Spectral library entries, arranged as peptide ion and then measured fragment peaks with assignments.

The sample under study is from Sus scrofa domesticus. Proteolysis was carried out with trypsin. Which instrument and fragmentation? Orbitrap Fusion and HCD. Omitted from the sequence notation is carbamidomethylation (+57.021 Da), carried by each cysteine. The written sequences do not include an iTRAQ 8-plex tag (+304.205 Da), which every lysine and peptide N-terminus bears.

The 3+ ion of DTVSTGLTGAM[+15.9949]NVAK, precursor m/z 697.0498
110.071 5
138.055 5
139.087 10
141.093 14
143.102 18
145.100 7
145.110 8
147.110 16
149.117 9
157.097 6
159.077 7 int(TG)
159.104 8
161.111 6
163.111 6
169.098 6
175.120 7
186.124 6
201.181 26
203.184 28
205.191 18
217.064 6
219.191 23
221.194 23
223.201 14
230.113 6 int(TGA)
254.149 5
262.086 14 int(M[+15.9949]N)
305.208 21
361.155 5 int(M[+15.9949]NV)
386.709 9
404.277 12
420.235 32 b1
424.225 18
451.314 57 y1
503.273 9 b2-18
521.280 22 b2
522.353 100 y2
531.291 11
540.297 5
545.804 8
559.801 20
576.325 5
592.357 8 a3
595.319 6
602.342 9 b3-18
620.351 36 b3
621.421 10 y3
664.897 12
689.372 12 b4-18
707.384 17 b4
735.464 17 y4
790.421 10 b5-18
808.431 11 b5
818.495 6 y5-64
847.442 16 b6-18
865.454 56 b6
882.498 5 y5
950.547 8 a7
978.537 27 b7
1061.571 6 b8-18
1079.589 7 b8
1090.695 6
1136.608 10 b9
1207.648 10 b10
Certainty: almost certain, 98%

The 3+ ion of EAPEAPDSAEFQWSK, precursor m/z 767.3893
110.072 5
130.066 6
136.076 4
139.087 8
141.093 11
143.102 14
145.100 7
145.110 7
147.110 12
149.117 7
157.097 5
158.081 6
159.077 4 int(SA)
159.092 21 immonium W
163.111 6
165.102 8
201.087 6 int(EA)
201.180 27
203.184 26
205.191 14
213.087 21 int(PD)
219.191 23
221.194 20
223.201 12
227.103 5 int(PE)
231.112 6
259.109 7
276.135 13 int(FQ)
282.109 32 int(PDS-18)
288.120 4 int(SAE)
298.143 8
300.118 19 int(PDS)
305.208 14
325.152 5
353.146 13
371.159 7
401.714 5
406.256 6 a1
417.741 6 y4-18^2
434.251 50 b1
451.314 49 y1
477.295 8 a2
482.188 5
500.199 13 int(PDSAE)
505.289 70 b2
538.347 67 y2
703.393 7 a4
724.427 46 y3
731.385 46 b4
774.426 15 a5
775.450 4
784.411 5 b5-18
801.422 6
802.421 100 b5
835.459 13 y4-17
852.484 9 y4
999.554 8 y5
1014.502 11 b7
1083.526 9 b8-18
1101.532 7 b8
1128.605 4 y6
1172.572 7 b9
1229.685 7
1301.613 14 b10
Certainty: almost certain, 99%